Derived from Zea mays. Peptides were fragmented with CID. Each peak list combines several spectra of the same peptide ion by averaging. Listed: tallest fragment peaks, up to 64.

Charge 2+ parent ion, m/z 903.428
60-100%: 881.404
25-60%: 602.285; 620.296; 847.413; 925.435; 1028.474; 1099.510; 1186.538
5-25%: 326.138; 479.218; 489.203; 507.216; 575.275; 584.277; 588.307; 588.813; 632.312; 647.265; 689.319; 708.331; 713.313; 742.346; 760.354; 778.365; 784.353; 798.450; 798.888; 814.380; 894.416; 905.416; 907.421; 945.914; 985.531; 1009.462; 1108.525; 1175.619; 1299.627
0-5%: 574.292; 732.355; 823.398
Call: AGGTGYLSAFPAEFFDR
Confidence: 0.99
PTMs: none; Formula: C84H116N20O25; Share of listed intensity explained: 71%; Residues whose order the peaks leave open: A1-T4, G5-Y6, F14-R17
Fragment assignments: b5-H2O = 326.138, a6 = 479.218, b6-H2O = 489.203, b6 = 507.216, y4 = 584.277, b7-H2O = 602.285, b7 = 620.296, b8-H2O = 689.319, y5 = 713.313, y13++ = 760.354, b9 = 778.365, y6 = 784.353, y7 = 881.404, parent-H2O++ = 894.416, b10-H2O = 907.421, b10 = 925.435, y8 = 1028.474, y9 = 1099.510, y10 = 1186.538, y11 = 1299.627